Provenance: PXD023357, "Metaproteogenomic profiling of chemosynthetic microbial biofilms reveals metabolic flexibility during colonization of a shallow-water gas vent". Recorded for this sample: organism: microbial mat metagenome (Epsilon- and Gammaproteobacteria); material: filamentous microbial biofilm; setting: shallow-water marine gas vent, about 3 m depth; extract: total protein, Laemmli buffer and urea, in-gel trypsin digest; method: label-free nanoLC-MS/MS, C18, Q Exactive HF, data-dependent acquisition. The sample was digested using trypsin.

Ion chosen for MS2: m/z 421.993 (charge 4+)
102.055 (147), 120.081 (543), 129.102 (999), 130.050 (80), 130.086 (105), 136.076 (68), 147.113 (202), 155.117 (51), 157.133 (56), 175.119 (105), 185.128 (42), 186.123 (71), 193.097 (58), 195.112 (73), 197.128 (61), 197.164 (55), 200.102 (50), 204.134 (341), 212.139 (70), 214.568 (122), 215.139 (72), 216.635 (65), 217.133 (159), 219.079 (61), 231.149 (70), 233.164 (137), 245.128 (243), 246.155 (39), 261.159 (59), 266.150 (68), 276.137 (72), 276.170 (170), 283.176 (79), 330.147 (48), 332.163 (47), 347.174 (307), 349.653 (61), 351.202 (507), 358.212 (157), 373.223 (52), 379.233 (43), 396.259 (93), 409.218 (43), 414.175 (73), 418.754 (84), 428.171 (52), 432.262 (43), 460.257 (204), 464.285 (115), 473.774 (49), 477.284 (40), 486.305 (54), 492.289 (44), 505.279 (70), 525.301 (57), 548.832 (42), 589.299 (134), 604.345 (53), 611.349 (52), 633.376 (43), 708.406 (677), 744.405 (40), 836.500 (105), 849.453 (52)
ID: KM[Oxidation]ALELFKPFIFGK
Confidence: 99%
Chemical formula: C83H129N17O18S
Calculated mass: 1683.9422 Da
Explained intensity: 82%
Bond coverage: 12 of 13
Neutral mass: 1683.943 Da
Peak assignments: 147.113 y1 | 204.134 y2 | 351.202 y3 | 464.285 y4 | 611.349 y5 | 708.406 y6 | 836.500 y7 | 418.754 y7(2+) | 492.289 y8(2+) | 548.832 y9(2+) | 276.137 b2 | 347.174 b3 | 460.257 b4 | 589.299 b5 | 849.453 b7 | 129.102 y1-H2O | 130.086 y1-NH3 | 186.123 y2-H2O | 604.345 y10-H2O(2+) | 212.139 b2-CH4SO | 283.176 b3-CH4SO | 330.147 b3-NH3 | 396.259 b4-CH4SO | 525.301 b5-CH4SO | 432.262 a4 | 157.133 internal AL-CO | 185.128 internal AL | 217.133 internal PF-CO | 219.079 internal M[Oxidation]A | 233.164 internal LF-CO | 245.128 internal PF | 261.159 internal LF | 276.170 internal FK | 332.163 internal M[Oxidation]AL | 358.212 internal PFI | 373.223 internal FKP | 486.305 internal LFKP | 505.279 internal PFIF | 102.055 imm(E) | 120.081 imm(F)